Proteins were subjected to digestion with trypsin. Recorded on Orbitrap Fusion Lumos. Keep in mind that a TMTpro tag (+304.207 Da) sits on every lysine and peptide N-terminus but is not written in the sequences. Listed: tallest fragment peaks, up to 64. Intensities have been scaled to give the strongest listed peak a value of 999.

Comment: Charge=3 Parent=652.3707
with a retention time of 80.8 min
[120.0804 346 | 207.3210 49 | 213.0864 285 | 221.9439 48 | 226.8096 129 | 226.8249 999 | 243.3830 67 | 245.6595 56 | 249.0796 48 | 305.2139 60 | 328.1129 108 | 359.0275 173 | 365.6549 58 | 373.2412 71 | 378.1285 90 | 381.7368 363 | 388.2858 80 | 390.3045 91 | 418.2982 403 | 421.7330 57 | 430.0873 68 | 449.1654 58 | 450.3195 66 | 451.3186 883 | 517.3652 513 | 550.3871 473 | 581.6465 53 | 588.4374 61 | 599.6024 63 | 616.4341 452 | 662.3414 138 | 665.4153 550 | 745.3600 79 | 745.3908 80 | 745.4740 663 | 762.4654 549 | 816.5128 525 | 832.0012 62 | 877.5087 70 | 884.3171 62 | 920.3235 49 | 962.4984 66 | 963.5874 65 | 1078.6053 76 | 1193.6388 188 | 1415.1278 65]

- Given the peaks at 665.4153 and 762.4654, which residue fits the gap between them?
  The separation is 97.0501, consistent with proline (P) at residue mass 97.0528.

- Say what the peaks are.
  451.3186: y1 +K
550.3871: y2 +V
665.4153: y3 +D
762.4654: y4 +P
381.7368: y4(2+)
418.2982: b1 +I
517.3652: b2 +V
616.4341: b3 +V
745.4740: b4 +E
816.5128: b5 +A
963.5874: b6 +F
1078.6053: b7 +D
1193.6388: b8 +D
390.3045: a1
588.4374: a3
213.0864: internal-DP
328.1129: internal-DDP
378.1285: internal-FDD
449.1654: internal-AFDD
120.0804: imm F
305.2139: intact tag

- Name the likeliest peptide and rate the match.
  IVVEAFDDPDVK (very strong, 99%)

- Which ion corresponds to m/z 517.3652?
  At m/z 517.3652 the ion is b2, which denotes the first 2 residues (IV), charge 1+.

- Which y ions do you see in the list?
  y1, y2, y3 and y4.

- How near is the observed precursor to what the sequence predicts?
  m/z calculated: 652.3709. Resulting error: -0.3 ppm.

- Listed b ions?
  b1, b2, b3, b4, b5, b6, b7 and b8.